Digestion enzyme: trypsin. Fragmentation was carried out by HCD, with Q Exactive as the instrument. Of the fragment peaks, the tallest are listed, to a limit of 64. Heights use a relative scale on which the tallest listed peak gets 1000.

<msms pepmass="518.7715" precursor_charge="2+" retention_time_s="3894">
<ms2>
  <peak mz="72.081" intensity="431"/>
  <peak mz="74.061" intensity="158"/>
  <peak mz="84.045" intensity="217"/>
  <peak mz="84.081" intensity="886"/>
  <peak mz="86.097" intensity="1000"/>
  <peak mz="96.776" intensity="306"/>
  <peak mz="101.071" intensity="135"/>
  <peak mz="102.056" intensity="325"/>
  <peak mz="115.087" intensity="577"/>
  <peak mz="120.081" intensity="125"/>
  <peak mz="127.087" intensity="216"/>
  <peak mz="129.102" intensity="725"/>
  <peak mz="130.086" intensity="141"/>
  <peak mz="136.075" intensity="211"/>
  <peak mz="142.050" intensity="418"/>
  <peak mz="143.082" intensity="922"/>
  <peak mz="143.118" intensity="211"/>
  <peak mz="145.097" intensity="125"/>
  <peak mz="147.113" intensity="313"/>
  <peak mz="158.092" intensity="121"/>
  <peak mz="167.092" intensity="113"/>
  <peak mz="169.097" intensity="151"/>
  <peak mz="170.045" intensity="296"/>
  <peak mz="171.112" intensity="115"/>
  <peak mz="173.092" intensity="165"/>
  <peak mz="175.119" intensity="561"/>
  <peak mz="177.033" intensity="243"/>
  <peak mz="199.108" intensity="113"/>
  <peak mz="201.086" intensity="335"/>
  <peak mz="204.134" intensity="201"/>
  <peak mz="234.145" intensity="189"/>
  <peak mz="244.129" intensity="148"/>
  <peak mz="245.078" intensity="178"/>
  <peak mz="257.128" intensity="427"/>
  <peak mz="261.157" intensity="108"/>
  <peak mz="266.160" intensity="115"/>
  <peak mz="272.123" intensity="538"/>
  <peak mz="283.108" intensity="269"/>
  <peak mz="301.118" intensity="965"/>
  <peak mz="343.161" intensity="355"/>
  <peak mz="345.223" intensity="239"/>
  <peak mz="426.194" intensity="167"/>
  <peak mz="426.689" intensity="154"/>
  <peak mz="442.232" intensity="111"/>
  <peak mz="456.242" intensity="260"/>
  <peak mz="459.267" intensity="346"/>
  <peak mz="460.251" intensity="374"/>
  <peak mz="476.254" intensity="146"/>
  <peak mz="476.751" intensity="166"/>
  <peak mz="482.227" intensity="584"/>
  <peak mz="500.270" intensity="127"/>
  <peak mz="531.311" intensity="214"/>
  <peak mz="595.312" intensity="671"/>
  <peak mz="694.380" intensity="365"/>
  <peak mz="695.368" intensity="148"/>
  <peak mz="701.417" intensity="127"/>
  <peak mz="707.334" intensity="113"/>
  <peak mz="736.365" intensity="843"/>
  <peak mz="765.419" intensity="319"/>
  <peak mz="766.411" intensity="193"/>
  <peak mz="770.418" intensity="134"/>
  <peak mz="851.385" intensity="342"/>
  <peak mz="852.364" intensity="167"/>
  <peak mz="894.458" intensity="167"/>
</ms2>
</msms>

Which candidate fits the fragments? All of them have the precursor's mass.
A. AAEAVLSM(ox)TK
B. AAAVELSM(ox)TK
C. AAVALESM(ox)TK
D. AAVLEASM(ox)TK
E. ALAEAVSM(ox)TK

Pick A, AAEAVLSM(ox)TK.

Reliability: confident
Fragment annotation:
Imm-V 72.081
Imm-T 74.061
Imm-E-H2O 84.045
Imm-K-NH3 84.081
Imm-L/I 86.097
Imm-E 102.056
a2+ 115.087
y1-H2O+ 129.102
y1-NH3+ 130.086
b2+ 143.082
y1+ 147.113
a3+ 244.129
b3+ 272.123
b4+ 343.161
b5+ 442.232
y4+ 482.227
y5-CH4SO+ 531.311
y5+ 595.312
y6+ 694.380
y7-CH4SO+ 701.417
y7+ 765.419
y8+ 894.458